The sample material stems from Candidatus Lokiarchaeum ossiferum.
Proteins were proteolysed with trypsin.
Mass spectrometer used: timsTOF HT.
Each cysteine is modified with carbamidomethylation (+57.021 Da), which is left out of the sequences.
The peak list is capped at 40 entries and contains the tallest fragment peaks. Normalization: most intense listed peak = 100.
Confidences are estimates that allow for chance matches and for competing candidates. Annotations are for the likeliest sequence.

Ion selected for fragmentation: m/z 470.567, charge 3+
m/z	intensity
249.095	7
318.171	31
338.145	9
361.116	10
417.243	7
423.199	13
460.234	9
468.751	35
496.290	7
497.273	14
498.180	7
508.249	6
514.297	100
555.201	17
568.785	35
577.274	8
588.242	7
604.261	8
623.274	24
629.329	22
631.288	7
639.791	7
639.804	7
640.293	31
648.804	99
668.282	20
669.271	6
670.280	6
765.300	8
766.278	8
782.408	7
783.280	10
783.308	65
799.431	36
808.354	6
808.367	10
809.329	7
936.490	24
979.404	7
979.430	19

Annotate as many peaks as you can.
318.17 -> y3 +NGK, 417.24 -> y4 +V, 514.30 -> y5 +P, 629.33 -> y6 +D, 799.43 -> y8 +GI, 936.49 -> y9 +H, 468.75 -> y9 2+, 568.79 -> y11 2+ +AE, 648.80 -> y12 2+ +C, 668.28 -> b6, 497.27 -> y5-NH3, 782.41 -> y8-NH3, 460.23 -> y9-NH3 2+, 639.80 -> y12-H2O 2+, 640.29 -> y12-NH3 2+, 338.15 -> internal AEH, 361.12 -> internal CAE, 423.20 -> internal HGID, 498.18 -> internal CAEH

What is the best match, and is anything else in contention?
ICAEHGIDPVNGK (0.99)

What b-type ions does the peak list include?
b6.

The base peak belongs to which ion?
m/z 514.297 is identified as y5, representing the last 5 residues (PVNGK), charge 1+.

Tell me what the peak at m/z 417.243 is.
m/z: 417.243 | Ion: y4 | Description: the last 4 residues (VNGK), charge 1+